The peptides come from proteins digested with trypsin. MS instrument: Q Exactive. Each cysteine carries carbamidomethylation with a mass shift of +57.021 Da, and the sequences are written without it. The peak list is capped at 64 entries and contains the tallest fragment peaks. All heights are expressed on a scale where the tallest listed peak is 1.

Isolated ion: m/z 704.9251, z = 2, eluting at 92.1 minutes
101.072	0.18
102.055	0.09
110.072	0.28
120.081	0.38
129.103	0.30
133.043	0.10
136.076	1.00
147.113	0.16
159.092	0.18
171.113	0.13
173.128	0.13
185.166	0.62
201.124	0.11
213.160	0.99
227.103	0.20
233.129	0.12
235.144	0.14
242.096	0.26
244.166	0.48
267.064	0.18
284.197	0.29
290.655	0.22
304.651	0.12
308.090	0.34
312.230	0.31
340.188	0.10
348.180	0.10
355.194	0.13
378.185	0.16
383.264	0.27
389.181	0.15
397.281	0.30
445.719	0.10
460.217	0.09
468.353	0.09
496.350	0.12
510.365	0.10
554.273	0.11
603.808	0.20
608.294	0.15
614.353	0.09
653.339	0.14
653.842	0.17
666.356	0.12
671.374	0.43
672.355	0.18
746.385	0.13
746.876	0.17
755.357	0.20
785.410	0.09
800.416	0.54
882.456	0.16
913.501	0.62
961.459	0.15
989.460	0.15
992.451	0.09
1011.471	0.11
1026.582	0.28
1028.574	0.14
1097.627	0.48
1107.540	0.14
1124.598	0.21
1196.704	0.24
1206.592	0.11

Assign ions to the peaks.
{"147.113": "y1", "244.166": "y2", "614.353": "y6", "671.374": "y7", "800.416": "y8", "913.501": "y9", "1026.582": "y10", "1097.627": "y11", "213.160": "b2", "312.230": "b3", "383.264": "b4", "496.350": "b5", "129.103": "y1-H2O", "355.194": "y3-H2O", "185.166": "a2", "468.353": "a5", "284.197": "int. LVA", "397.281": "int. LVAL", "102.055": "Imm-E"}

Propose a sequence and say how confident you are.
{"VLVALLEGGLAEPK": "almost certain, 99%"}

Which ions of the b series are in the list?
b2, b3, b4 and b5.